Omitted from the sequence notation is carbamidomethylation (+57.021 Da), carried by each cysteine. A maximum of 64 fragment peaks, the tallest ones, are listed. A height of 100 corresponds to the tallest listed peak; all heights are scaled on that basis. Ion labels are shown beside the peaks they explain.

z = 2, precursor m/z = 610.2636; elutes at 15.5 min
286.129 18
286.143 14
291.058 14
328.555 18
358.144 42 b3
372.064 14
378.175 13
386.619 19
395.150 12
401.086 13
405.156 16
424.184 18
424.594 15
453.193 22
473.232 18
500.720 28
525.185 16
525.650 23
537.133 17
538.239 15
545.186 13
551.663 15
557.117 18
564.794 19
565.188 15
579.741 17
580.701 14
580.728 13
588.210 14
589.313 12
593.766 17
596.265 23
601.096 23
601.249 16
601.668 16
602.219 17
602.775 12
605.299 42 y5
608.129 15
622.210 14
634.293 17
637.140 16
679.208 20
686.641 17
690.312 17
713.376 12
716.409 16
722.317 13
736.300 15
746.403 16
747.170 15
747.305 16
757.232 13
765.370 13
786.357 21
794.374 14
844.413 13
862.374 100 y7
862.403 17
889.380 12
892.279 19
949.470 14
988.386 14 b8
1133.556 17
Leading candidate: YGHPCPFEGR
Estimated probability: 30%
Could also be: nothing close
Neutral mass: 1218.513 Da

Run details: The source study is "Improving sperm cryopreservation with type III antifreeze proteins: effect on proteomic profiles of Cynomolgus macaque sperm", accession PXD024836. Conditions of this sample: organism: Macaca fascicularis; material: sperm. The digest was prepared with trypsin. Measurements were performed with timsTOF Pro as the instrument.